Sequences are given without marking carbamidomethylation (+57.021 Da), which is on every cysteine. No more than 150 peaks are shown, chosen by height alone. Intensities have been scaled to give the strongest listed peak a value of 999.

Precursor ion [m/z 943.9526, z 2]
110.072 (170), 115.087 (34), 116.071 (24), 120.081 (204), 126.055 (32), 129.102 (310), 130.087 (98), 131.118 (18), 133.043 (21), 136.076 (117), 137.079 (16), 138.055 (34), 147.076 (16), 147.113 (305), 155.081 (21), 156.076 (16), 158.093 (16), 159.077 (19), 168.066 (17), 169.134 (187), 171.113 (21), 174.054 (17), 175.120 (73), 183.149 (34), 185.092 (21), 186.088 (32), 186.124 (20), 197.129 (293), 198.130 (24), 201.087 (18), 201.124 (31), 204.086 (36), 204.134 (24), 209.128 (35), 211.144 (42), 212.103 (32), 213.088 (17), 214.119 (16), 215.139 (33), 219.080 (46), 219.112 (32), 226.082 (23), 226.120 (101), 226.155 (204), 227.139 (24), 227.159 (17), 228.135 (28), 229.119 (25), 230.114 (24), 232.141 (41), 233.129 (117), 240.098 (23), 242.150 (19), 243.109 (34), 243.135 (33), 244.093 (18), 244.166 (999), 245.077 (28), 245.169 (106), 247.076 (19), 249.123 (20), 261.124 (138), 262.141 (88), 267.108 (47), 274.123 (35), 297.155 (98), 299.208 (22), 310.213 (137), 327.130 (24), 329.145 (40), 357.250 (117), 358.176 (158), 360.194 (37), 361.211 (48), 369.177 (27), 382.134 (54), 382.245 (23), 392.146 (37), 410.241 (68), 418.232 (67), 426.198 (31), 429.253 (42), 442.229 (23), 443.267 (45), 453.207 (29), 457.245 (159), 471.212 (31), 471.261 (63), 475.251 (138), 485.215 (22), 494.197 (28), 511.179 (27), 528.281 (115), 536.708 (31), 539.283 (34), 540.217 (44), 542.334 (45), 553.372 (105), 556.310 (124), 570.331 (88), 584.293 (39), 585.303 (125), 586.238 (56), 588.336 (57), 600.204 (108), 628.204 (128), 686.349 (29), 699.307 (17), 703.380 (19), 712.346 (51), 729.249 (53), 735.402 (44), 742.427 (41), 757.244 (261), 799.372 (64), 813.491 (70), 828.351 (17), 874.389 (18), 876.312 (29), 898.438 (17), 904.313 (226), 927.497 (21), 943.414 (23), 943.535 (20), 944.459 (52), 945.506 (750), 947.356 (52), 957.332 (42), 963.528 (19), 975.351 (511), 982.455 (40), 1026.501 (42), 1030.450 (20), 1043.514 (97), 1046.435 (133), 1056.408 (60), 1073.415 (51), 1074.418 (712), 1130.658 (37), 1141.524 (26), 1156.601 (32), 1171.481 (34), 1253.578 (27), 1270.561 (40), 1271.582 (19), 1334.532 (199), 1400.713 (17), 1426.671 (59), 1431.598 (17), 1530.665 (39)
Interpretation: MDEDHEFAVPYPVIPK (near certain, 99%)
Modifications: none
Error: -0.7 ppm
Share of listed intensity explained: 60%
Backbone bonds with an ion: 12 of 15
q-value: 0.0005
Order not shown by the fragments: M1-D2, E3-H5
Identified fragments: 244.166 (y2) | 1074.418 (b9) | 975.351 (b8) | 129.102 (y1-H2O) | 147.113 (y1) | 197.129 (internal VP) | 757.244 (b6) | 904.313 (b7) | 226.155 (y2-H2O) | 120.081 (imm(F)) | 1334.532 (b11) | 169.134 (internal VP-CO) | 110.072 (imm(H)) | 457.245 (internal VPYP) | 358.176 (internal PYP) | 261.124 (internal PY) | 310.213 (internal PVI) | 628.204 (b5) | 136.076 (imm(Y)) | 233.129 (internal PY-CO) | 357.250 (y3) | 245.169 (y2 13C) | 553.372 (y5) | 130.087 (y1-NH3) | 570.331 (internal PYPVI) | 813.491 (y7) | 1056.408 (b9-H2O) | 586.238 (b10++) | 382.134 (internal EDH) | 729.249 (a6) | 947.356 (a8) | 267.108 (internal HE) | 219.080 (a2) | 957.332 (b8-H2O) | 211.144 (internal IP) | 1530.665 (b13) | 360.194 (internal VPY) | 1130.658 (y10) | 1171.481 (b10) | 183.149 (internal IP-CO) | 219.112 (internal FA) | 245.077 (internal DE) | 511.179 (internal EDHE) | 198.130 (internal VP 13C) | 227.139 (y2-NH3) | 485.215 (internal HEFA) | 171.113 (internal AV) | 247.076 (b2) | 227.159 (y2-H2O 13C) | 1431.598 (b12) | 137.079 (imm(Y) 13C)

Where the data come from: Organisms in this study: Spodoptera frugiperda and Trichoplusia ni. Sample details: strain: Sf21; material: cells; extract: tryptic peptides, high pH reversed-phase prefractionated; method: MaxQuant Andromeda peak list, HCD FTMS. For digestion, trypsin was used. The peak lists were processed by MaxQuant, which moves fragments of known charge to their 1+ m/z.